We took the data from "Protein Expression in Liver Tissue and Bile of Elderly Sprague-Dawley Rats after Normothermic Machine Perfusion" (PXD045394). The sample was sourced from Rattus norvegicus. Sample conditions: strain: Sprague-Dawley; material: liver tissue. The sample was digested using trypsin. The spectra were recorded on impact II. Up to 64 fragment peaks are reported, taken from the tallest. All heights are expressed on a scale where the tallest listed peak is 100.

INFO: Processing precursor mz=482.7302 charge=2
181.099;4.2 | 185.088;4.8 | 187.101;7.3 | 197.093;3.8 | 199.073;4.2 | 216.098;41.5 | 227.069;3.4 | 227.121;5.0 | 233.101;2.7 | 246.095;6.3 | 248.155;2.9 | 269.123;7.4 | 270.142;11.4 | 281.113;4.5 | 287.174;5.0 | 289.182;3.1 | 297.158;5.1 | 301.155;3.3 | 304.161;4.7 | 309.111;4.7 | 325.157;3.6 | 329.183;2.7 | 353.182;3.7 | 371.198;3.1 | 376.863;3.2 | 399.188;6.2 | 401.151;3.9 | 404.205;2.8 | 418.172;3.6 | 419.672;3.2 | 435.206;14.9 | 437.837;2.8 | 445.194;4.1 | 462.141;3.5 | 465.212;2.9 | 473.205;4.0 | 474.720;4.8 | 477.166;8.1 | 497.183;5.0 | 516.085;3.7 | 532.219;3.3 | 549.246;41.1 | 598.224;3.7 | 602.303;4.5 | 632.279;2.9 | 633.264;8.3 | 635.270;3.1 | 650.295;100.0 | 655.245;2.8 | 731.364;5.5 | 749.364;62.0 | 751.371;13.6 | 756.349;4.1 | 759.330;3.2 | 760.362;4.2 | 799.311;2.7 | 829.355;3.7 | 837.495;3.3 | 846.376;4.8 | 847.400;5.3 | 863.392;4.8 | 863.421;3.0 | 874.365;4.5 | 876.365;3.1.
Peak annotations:
y2: 304.16
y3: 435.21
y4: 549.25
y5: 650.30
y6: 749.36
y7: 863.39
b2: 216.10
y3-NH3: 418.17
y4-NH3: 532.22
y5-H2O: 632.28
y5-NH3: 633.26
y6-H2O: 731.36
y7-NH3: 846.38
b2-NH3: 199.07
b3-H2O: 297.16
b4-NH3: 399.19
a3: 287.17
First choice: TNVTNMER
How sure: near certain, 99%
Modifications: none | Molecular formula: C37H65N13O15S | Calculated monoisotopic mass: 963.4444 Da | Precursor mass error: +1.5 ppm | Explained intensity: 61% | Cleavages seen: 6 of 7 | Species: Rattus norvegicus | Neutral mass: 963.446 Da | Residues the ladder does not order: E7-R8